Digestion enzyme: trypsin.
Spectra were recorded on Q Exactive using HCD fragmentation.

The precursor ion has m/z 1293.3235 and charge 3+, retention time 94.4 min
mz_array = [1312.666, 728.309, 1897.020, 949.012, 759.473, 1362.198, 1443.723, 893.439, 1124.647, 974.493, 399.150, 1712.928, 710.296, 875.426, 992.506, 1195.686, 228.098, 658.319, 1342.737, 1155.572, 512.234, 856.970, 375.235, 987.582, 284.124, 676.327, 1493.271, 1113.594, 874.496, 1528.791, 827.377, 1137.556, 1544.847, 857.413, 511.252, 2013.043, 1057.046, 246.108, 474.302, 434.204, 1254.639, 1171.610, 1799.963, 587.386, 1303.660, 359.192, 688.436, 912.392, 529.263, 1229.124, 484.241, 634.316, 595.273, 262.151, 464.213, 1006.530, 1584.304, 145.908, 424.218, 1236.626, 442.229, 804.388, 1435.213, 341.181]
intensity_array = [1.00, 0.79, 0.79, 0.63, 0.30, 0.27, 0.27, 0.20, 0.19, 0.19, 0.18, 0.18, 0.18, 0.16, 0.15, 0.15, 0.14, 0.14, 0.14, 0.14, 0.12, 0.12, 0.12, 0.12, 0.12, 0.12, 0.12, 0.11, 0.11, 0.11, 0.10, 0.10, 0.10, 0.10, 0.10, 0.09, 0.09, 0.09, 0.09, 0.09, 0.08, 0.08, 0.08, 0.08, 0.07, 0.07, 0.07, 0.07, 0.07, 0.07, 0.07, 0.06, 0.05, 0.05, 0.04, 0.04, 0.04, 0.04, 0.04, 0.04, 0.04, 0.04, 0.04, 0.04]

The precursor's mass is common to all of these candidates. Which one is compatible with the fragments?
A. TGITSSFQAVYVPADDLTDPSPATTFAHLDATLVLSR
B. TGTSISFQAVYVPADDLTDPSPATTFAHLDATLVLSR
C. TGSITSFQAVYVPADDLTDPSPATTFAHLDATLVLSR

Option C. Matched b and y ion counts: 29 for A, 29 for B and 31 for C.

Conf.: 0.99
Ions assigned:
262.151 → y2
375.235 → y3
474.302 → y4
587.386 → y5
688.436 → y6
759.473 → y7
874.496 → y8
987.582 → y9
1124.647 → y10
1195.686 → y11
1342.737 → y12
1544.847 → y14
1712.928 → y16
856.970 → y16++
1799.963 → y17
1897.020 → y18
949.012 → y18++
1006.530 → y19++
1057.046 → y20++
1113.594 → y21++
1312.666 → y25++
1362.198 → y26++
1443.723 → y27++
1493.271 → y28++
1528.791 → y29++
246.108 → b3
359.192 → b4
893.439 → b9
992.506 → b10
1155.572 → b11
1254.639 → b12
1303.660 → y25-H2O++
1435.213 → y27-NH3++
1584.304 → y30-NH3++
228.098 → b3-H2O
341.181 → b4-H2O
442.229 → b5-H2O
529.263 → b6-H2O
676.327 → b7-H2O
804.388 → b8-H2O
875.426 → b9-H2O
974.493 → b10-H2O
1137.556 → b11-H2O
1236.626 → b12-H2O
284.124 → internal PAD
399.150 → internal PADD
434.204 → internal SFQA
464.213 → internal TSFQ
512.234 → internal PADDL